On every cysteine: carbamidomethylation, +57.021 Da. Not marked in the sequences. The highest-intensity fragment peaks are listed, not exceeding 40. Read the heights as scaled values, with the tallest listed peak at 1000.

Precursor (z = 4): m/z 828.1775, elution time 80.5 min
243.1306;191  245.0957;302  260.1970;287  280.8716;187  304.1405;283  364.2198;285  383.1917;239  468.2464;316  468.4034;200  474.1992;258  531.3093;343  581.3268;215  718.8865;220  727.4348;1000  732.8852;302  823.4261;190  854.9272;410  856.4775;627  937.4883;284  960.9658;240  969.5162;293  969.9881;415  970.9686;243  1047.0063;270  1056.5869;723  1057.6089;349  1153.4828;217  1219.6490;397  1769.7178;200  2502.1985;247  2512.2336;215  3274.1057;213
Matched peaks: 245.0957 = internal PM(ox); 260.1970 = y2; 364.2198 = y7^2; 383.1917 = internal PDK(ac); 468.2464 = internal PVAAE; 531.3093 = y5; 581.3268 = internal PVAAEL; 727.4348 = y7; 732.8852 = b14^2; 854.9272 = b16^2; 856.4775 = y8; 960.9658 = b18^2; 1056.5869 = y10; 1219.6490 = y11
Best candidate: SVVLM(ox)SHLGRPDGVPM(ox)PDK(ac)YSLEPVAAELK 90%
PTMs: oxidation on M5, oxidation on M16 and acetylation on K19
Elemental formula: C146H237N37O46S2
Calculated mass: 3308.6785 Da
Error: +0.7 ppm
Bond coverage: 9 of 29
Protein: Phosphoglycerate kinase 1 (Pgk1, P09411)
Protein positions: 57-86
Observed mass: 3308.681 Da

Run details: Sampled organism(s): Mus musculus. Conditions of this sample: strain: 3T3-L1; material: differentiating adipocyte cells; extract: acetyl-lysine peptide immunoaffinity enrichment. The proteins were cleaved with trypsin. Acquired on Q Exactive HF.